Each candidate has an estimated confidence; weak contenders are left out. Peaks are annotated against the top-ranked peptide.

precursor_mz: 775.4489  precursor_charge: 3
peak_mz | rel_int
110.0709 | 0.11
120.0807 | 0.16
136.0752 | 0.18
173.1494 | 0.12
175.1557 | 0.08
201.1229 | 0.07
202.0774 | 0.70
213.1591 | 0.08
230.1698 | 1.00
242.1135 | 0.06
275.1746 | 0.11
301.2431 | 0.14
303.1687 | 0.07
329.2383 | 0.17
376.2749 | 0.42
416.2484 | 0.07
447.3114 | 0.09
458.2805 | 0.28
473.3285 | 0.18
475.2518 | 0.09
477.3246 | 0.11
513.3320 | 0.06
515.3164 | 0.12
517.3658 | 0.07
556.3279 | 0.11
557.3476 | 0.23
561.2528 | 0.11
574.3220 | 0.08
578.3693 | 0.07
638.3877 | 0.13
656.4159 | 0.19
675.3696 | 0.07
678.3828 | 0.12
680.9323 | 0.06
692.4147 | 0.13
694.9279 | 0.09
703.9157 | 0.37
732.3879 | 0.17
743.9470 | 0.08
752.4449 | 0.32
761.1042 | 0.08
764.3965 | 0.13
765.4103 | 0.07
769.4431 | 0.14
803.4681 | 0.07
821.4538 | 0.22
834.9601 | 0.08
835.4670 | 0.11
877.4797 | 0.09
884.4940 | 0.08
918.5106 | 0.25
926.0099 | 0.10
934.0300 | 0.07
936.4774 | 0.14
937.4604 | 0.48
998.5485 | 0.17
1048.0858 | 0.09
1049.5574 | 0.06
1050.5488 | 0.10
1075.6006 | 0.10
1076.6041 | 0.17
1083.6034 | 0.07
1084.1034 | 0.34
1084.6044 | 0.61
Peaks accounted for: y1+ +K[TMT6plex] at 376.2749, y2+ +T at 477.3246, y3+ +T at 578.3693, y4+ +N at 692.4147, y5+ +E at 821.4538, y6+ +D at 936.4774, y7+ +I at 1049.5574, y8++ +K[TMT6plex] at 703.9157, y10++ +FD at 834.9601, y11++ +V at 884.4940, y12++ +V at 934.0300, y13++ +E at 998.5485, b1+ +[TMT6plex]-V at 329.2383, b2+ +E at 458.2805, b3+ +V at 557.3476, b4+ +V at 656.4159, b6+ +FD at 918.5106, b7++ +K[TMT6plex] at 638.3877, b8++ +I at 694.9279, b9++ +D at 752.4449, a1+ at 301.2431, precursor-H2O+++ at 769.4431, int(EVVF) at 475.2518, immonium F at 120.0807, intact tag at 230.1698, y10++ iso1 at 835.4670
Suggested sequence: [TMT6plex]-VEVVFDK[TMT6plex]IDENTTK[TMT6plex], confident
Modifications: a TMT 6/10/11-plex tag on the N-terminus, a TMT 6/10/11-plex tag on K7 and a TMT 6/10/11-plex tag on K14
Molecular formula: C96[13C]12H177N20[15N]3O32
Theoretical neutral mass: 2323.3244 Da
Precursor error: +0.2 ppm
Source protein: Activator of HSP90 ATPase (EU348_09775, A0A411DM70)
Measured neutral mass: 2323.325 Da

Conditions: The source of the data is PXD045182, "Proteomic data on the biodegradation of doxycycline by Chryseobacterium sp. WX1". The material is from Chryseobacterium sp. P567. Protease for the digest: trypsin. The mass spectrometer used was Orbitrap Exploris 480, with HCD as the fragmentation method.